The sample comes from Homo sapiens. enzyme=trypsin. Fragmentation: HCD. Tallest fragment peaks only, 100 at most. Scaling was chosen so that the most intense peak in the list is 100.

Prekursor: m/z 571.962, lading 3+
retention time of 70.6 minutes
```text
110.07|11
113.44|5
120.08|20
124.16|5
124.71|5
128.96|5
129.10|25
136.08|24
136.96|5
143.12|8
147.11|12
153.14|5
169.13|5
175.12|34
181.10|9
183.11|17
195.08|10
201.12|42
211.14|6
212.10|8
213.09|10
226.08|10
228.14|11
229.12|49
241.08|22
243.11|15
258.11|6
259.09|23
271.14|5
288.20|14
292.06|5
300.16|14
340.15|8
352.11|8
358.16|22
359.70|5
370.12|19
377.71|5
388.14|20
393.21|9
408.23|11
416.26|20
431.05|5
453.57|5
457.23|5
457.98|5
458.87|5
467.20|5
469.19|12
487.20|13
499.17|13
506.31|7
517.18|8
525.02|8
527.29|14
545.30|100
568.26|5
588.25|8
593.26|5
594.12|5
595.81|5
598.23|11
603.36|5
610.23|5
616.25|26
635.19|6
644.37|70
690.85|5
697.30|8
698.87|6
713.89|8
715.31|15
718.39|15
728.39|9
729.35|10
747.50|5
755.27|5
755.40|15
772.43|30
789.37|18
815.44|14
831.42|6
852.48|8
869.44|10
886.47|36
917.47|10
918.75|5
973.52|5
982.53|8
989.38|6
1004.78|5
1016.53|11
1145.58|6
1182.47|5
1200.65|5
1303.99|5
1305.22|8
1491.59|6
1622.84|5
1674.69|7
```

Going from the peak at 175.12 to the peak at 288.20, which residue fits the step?
The match is leucine or isoleucine (L/I): gap 113.08, residue mass 113.08.

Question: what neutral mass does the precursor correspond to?
The expression (m/z − 1.00728) × 3 evaluates to 1712.864 Da.

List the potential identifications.
VEEEEVLNQVEQLR
How sure: very strong

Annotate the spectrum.
175.12 = y(1), 288.20 = y(2), 416.26 = y(3), 545.30 = y(4), 644.37 = y(5), 772.43 = y(6), 886.47 = y(7), 229.12 = b(2), 358.16 = b(3), 487.20 = b(4), 616.25 = b(5), 715.31 = b(6), 527.29 = y(4)-H2O, 755.40 = y(6)-NH3, 377.71 = y(6)-H2O(2+), 869.44 = y(7)-NH3, 982.53 = y(8)-NH3, 340.15 = b(3)-H2O, 469.19 = b(4)-H2O, 598.23 = b(5)-H2O, 697.30 = b(6)-H2O, 201.12 = a(2), 588.25 = a(5), 228.14 = int. LN, 241.08 = int. EE-H2O, 243.11 = int. NQ, 258.11 = int. EQ, 259.09 = int. EE, 370.12 = int. EEE-H2O, 388.14 = int. EEE, 517.18 = int. EEEE